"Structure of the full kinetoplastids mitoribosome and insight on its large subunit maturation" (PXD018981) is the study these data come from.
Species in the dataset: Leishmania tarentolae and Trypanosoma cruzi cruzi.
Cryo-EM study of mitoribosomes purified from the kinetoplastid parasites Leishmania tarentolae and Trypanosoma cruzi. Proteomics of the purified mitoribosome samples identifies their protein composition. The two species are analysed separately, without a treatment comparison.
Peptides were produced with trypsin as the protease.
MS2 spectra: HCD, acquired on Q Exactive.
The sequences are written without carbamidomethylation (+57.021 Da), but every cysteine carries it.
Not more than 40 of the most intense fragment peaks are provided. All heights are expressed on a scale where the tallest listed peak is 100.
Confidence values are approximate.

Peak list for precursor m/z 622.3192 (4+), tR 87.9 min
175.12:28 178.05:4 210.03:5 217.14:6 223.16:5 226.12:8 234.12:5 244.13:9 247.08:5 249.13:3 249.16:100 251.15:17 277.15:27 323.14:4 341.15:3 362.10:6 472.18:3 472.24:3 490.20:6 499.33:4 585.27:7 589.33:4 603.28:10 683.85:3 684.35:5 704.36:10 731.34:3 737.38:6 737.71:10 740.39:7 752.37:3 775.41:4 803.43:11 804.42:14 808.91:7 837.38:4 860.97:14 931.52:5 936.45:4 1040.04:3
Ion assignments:
ion	m/z
y1 +R	175.12
y4 +PVK	499.33
y10^2+	683.85
y11^2+ +L	740.39
y12^2+ +Q	804.42
y13^2+ +L	860.97
y16^2+ +DDK	1040.04
y17^3+ +M	737.38
b2 +YL	277.15
a2	249.16
internal-DK	244.13
internal-MD	247.08
internal-MDD	362.10
internal-DDKL	472.24
internal-MDDK	490.20
y10^2+ isotope	684.35
y17^3+ isotope	737.71
Candidate sequences:
- YLMDDKLQLCNYHHRPVKR, probability 90%
Elemental formula: C109H172N34O29S2
Precursor error: +0.2 ppm
Matched intensity: 65%
Bond coverage: 8 of 18
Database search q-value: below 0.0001
Measured neutral mass: 2485.248 Da